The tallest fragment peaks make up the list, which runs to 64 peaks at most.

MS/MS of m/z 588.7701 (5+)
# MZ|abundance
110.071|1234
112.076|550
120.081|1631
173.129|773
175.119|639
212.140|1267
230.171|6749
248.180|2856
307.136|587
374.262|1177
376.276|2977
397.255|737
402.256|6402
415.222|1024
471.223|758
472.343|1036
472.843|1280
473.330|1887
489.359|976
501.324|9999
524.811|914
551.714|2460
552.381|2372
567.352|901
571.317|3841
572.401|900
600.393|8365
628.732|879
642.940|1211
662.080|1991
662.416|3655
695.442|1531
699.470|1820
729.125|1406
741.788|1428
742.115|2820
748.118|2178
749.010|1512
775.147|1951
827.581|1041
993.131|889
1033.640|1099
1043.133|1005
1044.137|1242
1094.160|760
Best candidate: [TMT6plex]-TAVVVGTVTDDVRILEVPK[TMT6plex]LK[TMT6plex]
Posterior probability: 99%
Modifications: a TMT 6/10/11-plex tag on the N-terminus, a TMT 6/10/11-plex tag on K19 and a TMT 6/10/11-plex tag on K21; Formula: C125[13C]12H238N29[15N]3O37; Calculated mass: 2938.8039 Da; Error: +3.5 ppm; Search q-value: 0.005; From protein: Large ribosomal subunit protein eL18 (Rpl18, P35980); Residues: 79-99; Organism: Mus musculus; Precursor neutral mass: 2938.814 Da
Labelled peaks:
376.276	y1
489.359	y2
472.343	y4(2+)
642.940	y7(2+)
551.714	y10(3+)
662.080	y13(3+)
402.256	b2
501.324	b3
600.393	b4
699.470	b5
1033.640	y14-NH3(2+)
374.262	a2
473.330	a3
572.401	a4
230.171	cleaved tag
662.416	y13(3+) M+1

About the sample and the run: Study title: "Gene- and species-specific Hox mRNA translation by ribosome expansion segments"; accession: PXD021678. Origin (species): Mus musculus. The study asks how a stem-loop in the 5' UTR of mouse Hoxa9 mRNA recruits ribosomes through rRNA expansion segment ES9S. RNA-protein complexes were pulled down with 4xS1m-aptamer fusion RNAs (Hoxa9 elements P3 and P4 in C3H/10T1/2 cell lysate; Hoxa9 IRES180 and an unrelated viral IRES in E11.5 embryo lysate) against an aptamer-only control, and quantified by TMT 6plex. Protease: trypsin. Fragmentation: HCD; instrument: LTQ Orbitrap Elite.